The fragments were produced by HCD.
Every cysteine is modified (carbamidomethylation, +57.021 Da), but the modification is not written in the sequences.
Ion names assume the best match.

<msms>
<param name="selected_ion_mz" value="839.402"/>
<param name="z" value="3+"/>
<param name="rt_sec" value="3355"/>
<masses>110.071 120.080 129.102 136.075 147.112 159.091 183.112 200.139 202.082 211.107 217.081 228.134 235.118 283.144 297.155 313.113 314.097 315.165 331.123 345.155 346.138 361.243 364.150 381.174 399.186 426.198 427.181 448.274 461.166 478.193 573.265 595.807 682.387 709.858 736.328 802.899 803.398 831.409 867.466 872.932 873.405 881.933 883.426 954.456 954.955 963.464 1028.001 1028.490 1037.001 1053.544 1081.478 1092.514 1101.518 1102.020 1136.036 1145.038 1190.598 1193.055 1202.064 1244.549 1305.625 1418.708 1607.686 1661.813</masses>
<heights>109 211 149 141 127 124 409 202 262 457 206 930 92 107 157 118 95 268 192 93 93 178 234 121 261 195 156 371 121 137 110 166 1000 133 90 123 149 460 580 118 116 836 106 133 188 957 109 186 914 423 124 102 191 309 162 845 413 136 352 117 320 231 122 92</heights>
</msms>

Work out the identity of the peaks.
mz,ion
147.112,y1 +K
361.243,y3 +TI
448.274,y4 +S
682.387,y6 +PH
867.466,y8 +GQ
1053.544,y9 +W
1190.598,y10 +H
595.807,y10++
1305.625,y11 +D
1418.708,y12 +L
709.858,y12++
802.899,y13++ +W
1661.813,y14 +G
831.409,y14++
881.933,y15++ +T
963.464,y16++ +Y
1037.001,y17++ +F
1101.518,y18++ +E
1145.038,y19++ +S
1202.064,y20++ +N
228.134,b2 +IN
315.165,b3 +S
129.102,y1-H2O
872.932,y15-H2O++
954.456,y16-H2O++
954.955,y16-NH3++
1028.001,y17-H2O++
1028.490,y17-NH3++
1092.514,y18-H2O++
1136.036,y19-H2O++
1193.055,y20-H2O++
211.107,b2-NH3
297.155,b3-H2O
426.198,b4-H2O
427.181,b4-NH3
573.265,b5-H2O
736.328,b6-H2O
200.139,a2
202.082,internal-NS
217.081,internal-SE
235.118,internal-PH
313.113,internal-NSE-H2O
331.123,internal-NSE
345.155,internal-TGW
346.138,internal-SEF-H2O
364.150,internal-SEF
478.193,internal-NSEF
110.071,imm. H
120.080,imm. F
136.075,imm. Y
159.091,imm. W
803.398,y13++ iso1
1102.020,y18++ iso1

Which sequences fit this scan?
- INSEFYTGWLDHWGQPHSTIK [firm, 99%]